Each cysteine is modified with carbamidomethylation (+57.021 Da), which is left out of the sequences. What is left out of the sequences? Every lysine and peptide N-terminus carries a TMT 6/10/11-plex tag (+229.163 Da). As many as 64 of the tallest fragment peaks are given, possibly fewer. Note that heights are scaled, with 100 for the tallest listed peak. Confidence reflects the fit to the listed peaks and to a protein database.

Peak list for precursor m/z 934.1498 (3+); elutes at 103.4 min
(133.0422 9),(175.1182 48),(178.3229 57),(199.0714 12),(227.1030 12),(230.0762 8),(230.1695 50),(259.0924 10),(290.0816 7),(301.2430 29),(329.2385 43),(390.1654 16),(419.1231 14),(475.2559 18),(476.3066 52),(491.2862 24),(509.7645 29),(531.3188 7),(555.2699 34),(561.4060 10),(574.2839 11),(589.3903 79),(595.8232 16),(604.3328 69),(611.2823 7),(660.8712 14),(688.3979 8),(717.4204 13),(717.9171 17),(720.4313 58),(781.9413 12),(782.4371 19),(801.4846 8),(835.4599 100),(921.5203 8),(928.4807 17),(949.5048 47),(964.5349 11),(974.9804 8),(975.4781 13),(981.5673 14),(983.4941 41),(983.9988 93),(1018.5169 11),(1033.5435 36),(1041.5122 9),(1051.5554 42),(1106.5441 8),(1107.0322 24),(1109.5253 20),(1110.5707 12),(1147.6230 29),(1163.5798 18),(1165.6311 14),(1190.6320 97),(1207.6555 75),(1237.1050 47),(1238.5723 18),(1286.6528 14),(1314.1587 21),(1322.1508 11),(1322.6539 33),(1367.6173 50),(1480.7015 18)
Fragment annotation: 981.5673: y8, 491.2862: y8^2+, 1207.6555: y10, 604.3328: y10^2+, 660.8712: y11^2+, 717.4204: y12^2+, 781.9413: y13^2+, 983.4941: y16^2+, 1106.5441: y18^2+, 329.2385: b1, 476.3066: b2, 589.3903: b3, 720.4313: b4, 835.4599: b5, 949.5048: b6, 1109.5253: b7, 1238.5723: b8, 1367.6173: b9, 1480.7015: b10, 964.5349: y8-NH3, 1190.6320: y10-NH3, 595.8232: y10-NH3^2+, 974.9804: y16-NH3^2+, 301.2430: a1, 561.4060: a3, 928.4807: prec-NH3^3+, 227.1030: internal PE, 230.0762: internal DN, 259.0924: internal EE, 290.0816: internal CE, 390.1654: internal PEY, 419.1231: internal CEE, 133.0422: C(cam) immonium, 230.1695: cleaved tag, 717.9171: y12^2+ 13C, 782.4371: y13^2+ 13C, 975.4781: y16-NH3^2+ 13C, 983.9988: y16^2+ 13C
Top hit: VFIMDNCEELIPEYLNFIRGV
Estimated confidence: firm
Also possible: none found
Calculated mass: 2799.4179 Da; Precursor mass error: +3.5 ppm; Backbone bonds with an ion: 12 of 20; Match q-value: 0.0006; Organism: Homo sapiens; Measured neutral mass: 2799.428 Da; Residues the ladder does not order: P12-E13, Y14-V21

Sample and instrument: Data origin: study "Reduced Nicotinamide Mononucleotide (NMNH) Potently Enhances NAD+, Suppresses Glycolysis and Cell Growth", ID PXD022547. Source species: Homo sapiens. Sample details: material: cultured cells. The digesting enzyme was trypsin. Recorded with HCD fragmentation (instrument: Orbitrap Fusion Lumos).